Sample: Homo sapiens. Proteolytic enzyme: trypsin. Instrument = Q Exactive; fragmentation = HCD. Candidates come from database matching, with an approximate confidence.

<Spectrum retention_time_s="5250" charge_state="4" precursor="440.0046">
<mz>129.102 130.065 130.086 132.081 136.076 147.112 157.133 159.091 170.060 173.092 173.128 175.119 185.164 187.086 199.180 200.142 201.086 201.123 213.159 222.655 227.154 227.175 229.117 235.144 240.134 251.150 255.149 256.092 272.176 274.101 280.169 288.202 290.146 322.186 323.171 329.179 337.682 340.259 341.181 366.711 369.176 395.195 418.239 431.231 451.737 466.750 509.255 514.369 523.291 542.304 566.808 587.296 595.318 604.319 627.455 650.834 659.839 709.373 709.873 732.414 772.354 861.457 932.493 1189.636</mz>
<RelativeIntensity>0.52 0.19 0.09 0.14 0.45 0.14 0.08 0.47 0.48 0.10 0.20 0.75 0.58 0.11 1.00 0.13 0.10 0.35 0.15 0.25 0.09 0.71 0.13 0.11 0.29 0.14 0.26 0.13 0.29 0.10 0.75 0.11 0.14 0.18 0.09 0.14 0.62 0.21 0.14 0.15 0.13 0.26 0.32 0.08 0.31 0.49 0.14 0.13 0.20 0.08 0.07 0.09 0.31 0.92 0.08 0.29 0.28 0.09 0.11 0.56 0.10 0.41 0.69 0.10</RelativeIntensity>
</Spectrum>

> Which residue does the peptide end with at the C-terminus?
Arginine, i.e. R.

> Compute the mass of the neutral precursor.
Neutral mass: 1755.989 Da; formula: (m/z − 1.00728) × 4.

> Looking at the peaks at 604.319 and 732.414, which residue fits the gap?
Gap of 128.095 observed, consistent with residue mass 128.095 for lysine (K).

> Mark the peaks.
175.12	y1
290.15	y2
418.24	y3
604.32	y4
732.41	y5
366.71	y5++
861.46	y6
431.23	y6++
932.49	y7
466.75	y7++
523.29	y8++
566.81	y9++
1189.64	y10
595.32	y10++
659.84	y11++
709.37	y12++
227.18	b2
340.26	b3
587.30	y4-NH3
650.83	y11-H2O++
199.18	a2
173.09	int AE-CO
173.13	int SI-CO
185.16	int LV-CO
201.09	int AE
201.12	int SI
213.16	int LV
229.12	int VE
256.09	int EGS-H2O
274.10	int EGS
329.18	int AEK
159.09	imm(W)
709.87	y12++ isotope

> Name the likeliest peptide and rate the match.
LLLVEGSIAEKWKDR - 99%

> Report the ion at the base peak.
The peak at m/z 199.180 is assigned to a2, which represents the first 2 residues (LL), charge 1+, minus CO.

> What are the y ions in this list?
y1, y2, y3, y4, y5, y6, y7, y8, y9, y10, y11 and y12.